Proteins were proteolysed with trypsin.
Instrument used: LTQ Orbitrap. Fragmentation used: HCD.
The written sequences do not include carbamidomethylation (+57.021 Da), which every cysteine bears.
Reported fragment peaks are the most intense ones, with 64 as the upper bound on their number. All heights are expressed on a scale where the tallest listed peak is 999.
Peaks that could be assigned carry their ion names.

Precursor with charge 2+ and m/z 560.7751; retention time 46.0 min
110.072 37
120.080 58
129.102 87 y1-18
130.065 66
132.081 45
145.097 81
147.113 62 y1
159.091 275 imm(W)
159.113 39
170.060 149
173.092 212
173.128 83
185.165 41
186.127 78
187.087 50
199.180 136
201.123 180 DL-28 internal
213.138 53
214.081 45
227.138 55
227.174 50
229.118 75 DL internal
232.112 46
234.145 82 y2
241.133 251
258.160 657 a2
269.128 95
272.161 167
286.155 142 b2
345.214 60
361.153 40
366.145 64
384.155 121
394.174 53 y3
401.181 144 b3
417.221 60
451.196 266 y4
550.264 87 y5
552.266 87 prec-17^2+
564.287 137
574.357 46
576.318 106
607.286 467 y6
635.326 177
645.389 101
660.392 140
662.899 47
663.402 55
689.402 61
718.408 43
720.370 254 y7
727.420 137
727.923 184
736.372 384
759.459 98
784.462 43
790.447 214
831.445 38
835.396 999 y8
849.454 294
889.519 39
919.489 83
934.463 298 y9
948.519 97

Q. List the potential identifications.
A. WVDLGVGCSK
Chance of being right: 0.99
Apparently also in the isolation window: TAVLTAFANGR (2+), giving b2 at 173.092 | b3 at 272.161 | y4 at 417.221 | y5 at 564.287 | y6 at 635.326 | y7 at 736.372 | y8 at 849.454 | y9 at 948.519